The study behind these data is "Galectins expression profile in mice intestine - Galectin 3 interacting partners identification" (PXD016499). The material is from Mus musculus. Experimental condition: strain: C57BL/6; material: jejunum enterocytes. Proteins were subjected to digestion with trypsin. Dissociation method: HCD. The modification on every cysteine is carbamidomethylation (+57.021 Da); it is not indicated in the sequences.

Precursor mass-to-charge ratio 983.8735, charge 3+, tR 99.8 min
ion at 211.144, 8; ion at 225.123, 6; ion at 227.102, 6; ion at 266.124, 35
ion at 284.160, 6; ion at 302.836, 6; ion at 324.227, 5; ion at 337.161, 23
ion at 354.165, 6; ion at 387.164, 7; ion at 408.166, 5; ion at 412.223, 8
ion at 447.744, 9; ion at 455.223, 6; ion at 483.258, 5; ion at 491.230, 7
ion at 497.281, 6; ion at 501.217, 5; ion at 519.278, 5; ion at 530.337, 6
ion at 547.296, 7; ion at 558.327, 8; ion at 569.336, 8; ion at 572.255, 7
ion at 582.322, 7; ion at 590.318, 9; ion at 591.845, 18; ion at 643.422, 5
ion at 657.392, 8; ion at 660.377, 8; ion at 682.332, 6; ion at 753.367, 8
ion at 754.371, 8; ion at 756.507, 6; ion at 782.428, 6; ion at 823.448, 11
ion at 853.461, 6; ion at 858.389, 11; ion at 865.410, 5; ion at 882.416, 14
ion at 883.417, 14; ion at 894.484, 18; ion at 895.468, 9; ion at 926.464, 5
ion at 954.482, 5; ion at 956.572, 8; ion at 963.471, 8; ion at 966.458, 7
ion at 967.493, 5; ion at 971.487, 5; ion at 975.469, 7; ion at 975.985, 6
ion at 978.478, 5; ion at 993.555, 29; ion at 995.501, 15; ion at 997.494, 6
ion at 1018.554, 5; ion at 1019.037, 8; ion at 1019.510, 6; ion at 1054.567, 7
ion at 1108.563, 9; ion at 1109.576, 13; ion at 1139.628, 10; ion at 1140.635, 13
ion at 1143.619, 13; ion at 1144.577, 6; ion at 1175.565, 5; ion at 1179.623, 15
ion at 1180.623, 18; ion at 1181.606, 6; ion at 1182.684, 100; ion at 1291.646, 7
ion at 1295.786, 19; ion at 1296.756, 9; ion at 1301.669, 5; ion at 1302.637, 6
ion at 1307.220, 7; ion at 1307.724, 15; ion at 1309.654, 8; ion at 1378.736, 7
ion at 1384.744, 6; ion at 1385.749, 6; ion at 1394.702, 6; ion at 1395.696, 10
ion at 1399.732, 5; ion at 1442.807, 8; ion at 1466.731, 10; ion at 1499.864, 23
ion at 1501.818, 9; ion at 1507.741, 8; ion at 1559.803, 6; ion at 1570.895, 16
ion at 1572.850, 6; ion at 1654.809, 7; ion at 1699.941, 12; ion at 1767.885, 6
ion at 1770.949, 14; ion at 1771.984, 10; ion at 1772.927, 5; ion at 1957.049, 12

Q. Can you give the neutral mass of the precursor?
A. The m/z less the proton mass (1.00728), all multiplied by 3, is 2948.599 Da.

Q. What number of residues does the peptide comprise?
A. Residue count: 27.

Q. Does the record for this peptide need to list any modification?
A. The answer is no.

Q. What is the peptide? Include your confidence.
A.
* GHAAPILYAVWAEAGFLPEAELLNLRK	secure, 99%

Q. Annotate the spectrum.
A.
m/z 530.34: y4+
m/z 643.42: y5+
m/z 756.51: y6+
m/z 956.57: y8+
m/z 1182.68: y10+
m/z 591.85: y10++
m/z 1295.79: y11+
m/z 1499.86: y13+
m/z 1570.90: y14+
m/z 1699.94: y15+
m/z 1770.95: y16+
m/z 1957.05: y17+
m/z 1307.22: y23++
m/z 266.12: b3+
m/z 337.16: b4+
m/z 547.30: b6+
m/z 660.38: b7+
m/z 823.45: b8+
m/z 412.22: b8++
m/z 894.48: b9+
m/z 447.74: b9++
m/z 993.56: b10+
m/z 497.28: b10++
m/z 1179.62: b11+
m/z 590.32: b11++
m/z 1507.74: b15+
m/z 1654.81: b16+
m/z 997.49: b19++
m/z 211.14: int(PI)
m/z 227.10: int(PE)
m/z 324.23: int(PIL)
m/z 387.16: int(WAE)
m/z 558.33: int(PILYA)
m/z 657.39: int(PILYAV)
m/z 1180.62: b11+ M+1
m/z 1307.72: y23++ M+1